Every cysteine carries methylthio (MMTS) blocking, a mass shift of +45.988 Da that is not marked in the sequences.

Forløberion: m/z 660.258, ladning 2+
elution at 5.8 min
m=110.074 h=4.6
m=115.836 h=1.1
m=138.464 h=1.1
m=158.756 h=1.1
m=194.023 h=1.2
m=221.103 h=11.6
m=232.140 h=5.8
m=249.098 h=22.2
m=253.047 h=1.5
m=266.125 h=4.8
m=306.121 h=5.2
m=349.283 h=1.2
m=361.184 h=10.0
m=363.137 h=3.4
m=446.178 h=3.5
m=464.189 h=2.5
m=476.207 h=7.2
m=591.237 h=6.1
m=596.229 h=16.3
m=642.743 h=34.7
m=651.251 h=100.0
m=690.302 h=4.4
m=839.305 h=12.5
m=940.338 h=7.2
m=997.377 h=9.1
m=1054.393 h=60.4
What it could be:
  QHGGTCVDDEGR - 99%
Chemical formula: C49H78N18O21S2
Share of listed intensity explained: 83%
Backbone bonds with an ion: 10 of 11
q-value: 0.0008
Precursor neutral mass: 1318.501 Da
Residues whose order the peaks leave open: G11-R12
Fragment matches: Imm-H 110.074, y2 232.140, b2-NH3 249.098, b2 266.125, b3-NH3 306.121, y3 361.184, b4-NH3 363.137, b5-NH3 464.189, y4 476.207, y5 591.237, y11^2 596.229, parent-H2O^2 651.251, y6 690.302, y7 839.305, y8 940.338, y9 997.377, y10 1054.393

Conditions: The biological material was derived from Homo sapiens. Sample details: material: amniotic fluid. Digest: trypsin. The instrument was Orbitrap Exploris 480.